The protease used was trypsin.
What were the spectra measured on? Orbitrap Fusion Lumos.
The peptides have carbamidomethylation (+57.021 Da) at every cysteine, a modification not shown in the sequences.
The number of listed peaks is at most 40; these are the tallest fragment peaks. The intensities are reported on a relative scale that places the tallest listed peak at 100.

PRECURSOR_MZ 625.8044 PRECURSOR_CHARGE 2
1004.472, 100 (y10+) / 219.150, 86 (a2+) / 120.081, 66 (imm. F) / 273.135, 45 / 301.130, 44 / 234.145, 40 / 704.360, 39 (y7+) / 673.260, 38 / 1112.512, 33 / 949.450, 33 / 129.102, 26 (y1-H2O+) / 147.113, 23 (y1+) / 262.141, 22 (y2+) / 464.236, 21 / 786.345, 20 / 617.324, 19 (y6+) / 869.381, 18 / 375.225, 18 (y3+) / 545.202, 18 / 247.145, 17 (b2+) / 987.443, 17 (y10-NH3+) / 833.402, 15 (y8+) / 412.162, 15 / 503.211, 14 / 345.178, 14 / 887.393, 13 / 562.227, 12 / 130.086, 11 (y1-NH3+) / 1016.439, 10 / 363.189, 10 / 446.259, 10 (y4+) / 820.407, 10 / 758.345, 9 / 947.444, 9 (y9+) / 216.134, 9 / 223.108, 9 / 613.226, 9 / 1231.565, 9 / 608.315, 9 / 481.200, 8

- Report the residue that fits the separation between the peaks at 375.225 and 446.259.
  The gap is 71.034, which matches alanine (A), residue mass 71.037.

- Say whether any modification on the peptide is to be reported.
  No.

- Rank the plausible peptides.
  FVGNESGNALDK
Assignment confidence: high, 99%
Next best: n/a
Probably mixed in: HYEDQLTESK (2+), giving 234.145 (y2+), 301.130 (b2+), 363.189 (y3+), 464.236 (y4+), 545.202 (b4+), 673.260 (b5+), 786.345 (b6+), 820.407 (y7+), 887.393 (b7+), 949.450 (y8+), 1016.439 (b8+), 1112.512 (y9+)